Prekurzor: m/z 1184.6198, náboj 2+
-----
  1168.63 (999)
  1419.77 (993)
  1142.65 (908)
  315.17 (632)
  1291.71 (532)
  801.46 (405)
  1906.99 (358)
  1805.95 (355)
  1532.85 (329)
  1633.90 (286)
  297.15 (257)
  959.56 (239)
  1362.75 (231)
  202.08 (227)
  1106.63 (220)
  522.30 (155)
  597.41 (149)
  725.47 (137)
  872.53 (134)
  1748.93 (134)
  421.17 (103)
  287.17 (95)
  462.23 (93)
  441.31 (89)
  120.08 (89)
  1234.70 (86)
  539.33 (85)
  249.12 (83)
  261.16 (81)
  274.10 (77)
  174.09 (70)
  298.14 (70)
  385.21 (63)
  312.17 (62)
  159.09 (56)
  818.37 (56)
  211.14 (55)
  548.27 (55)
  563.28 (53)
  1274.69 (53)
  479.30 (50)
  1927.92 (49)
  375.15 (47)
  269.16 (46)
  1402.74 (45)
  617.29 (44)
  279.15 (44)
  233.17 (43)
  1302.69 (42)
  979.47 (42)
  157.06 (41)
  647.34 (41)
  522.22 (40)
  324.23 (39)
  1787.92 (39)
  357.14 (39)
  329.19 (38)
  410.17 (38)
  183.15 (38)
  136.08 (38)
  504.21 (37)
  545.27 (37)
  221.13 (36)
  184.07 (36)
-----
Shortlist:
  NSLFTGDTLGAGQFSFQRPLLV	99%
Elemental formula: C108H166N28O32
Precursor error: +1.2 ppm
Share of listed intensity explained: 66%
Bonds covered: 17 of 21
Source protein: Sec1 family domain-containing protein 1 (SCFD1, Q8WVM8)
Location: 238-259
Precursor neutral mass: 2367.225 Da
Interpreted peaks:
-----
  1168.63 (999) [?]
  1419.77 (993) [y13]
  1142.65 (908) [?]
  315.17 (632) [b3]
  1291.71 (532) [y11]
  801.46 (405) [?]
  1906.99 (358) [y18]
  1805.95 (355) [y17]
  1532.85 (329) [y14]
  1633.90 (286) [y15]
  297.15 (257) [b3-H2O]
  959.56 (239) [y8]
  1362.75 (231) [y12]
  202.08 (227) [b2]
  1106.63 (220) [y9]
  522.30 (155) [?]
  597.41 (149) [y5]
  725.47 (137) [y6]
  872.53 (134) [y7]
  1748.93 (134) [y16]
  421.17 (103) [int FTGD]
  287.17 (95) [a3]
  462.23 (93) [b4]
  441.31 (89) [y4]
  120.08 (89) [F immonium]
  1234.70 (86) [y10]
  539.33 (85) [?]
  249.12 (83) [int FT]
  261.16 (81) [int LF]
  274.10 (77) [int TGD]
  174.09 (70) [a2]
  298.14 (70) [b3-NH3]
  385.21 (63) [?]
  312.17 (62) [?]
  159.09 (56) [?]
  818.37 (56) [b8-H2O]
  211.14 (55) [int PL]
  548.27 (55) [?]
  563.28 (53) [b5]
  1274.69 (53) [y11-NH3]
  479.30 (50) [?]
  1927.92 (49) [b18]
  375.15 (47) [int TGDT]
  269.16 (46) [?]
  1402.74 (45) [y13-NH3]
  617.29 (44) [?]
  279.15 (44) [?]
  233.17 (43) [int LF-CO]
  1302.69 (42) [?]
  979.47 (42) [?]
  157.06 (41) [?]
  647.34 (41) [?]
  522.22 (40) [?]
  324.23 (39) [int PLL]
  1787.92 (39) [?]
  357.14 (39) [?]
  329.19 (38) [?]
  410.17 (38) [?]
  183.15 (38) [int PL-CO]
  136.08 (38) [?]
  504.21 (37) [?]
  545.27 (37) [b5-H2O]
  221.13 (36) [int FT-CO]
  184.07 (36) [b2-H2O]
-----

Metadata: Organism(s): Homo sapiens. Experimental condition: clinical group: histologically normal; time: adult; material: monocytes; extract: basic reversed-phase peptide fractionation; method: basic reversed-phase fractionation, LTQ Orbitrap Elite; fraction: 05. Fragmentation: HCD.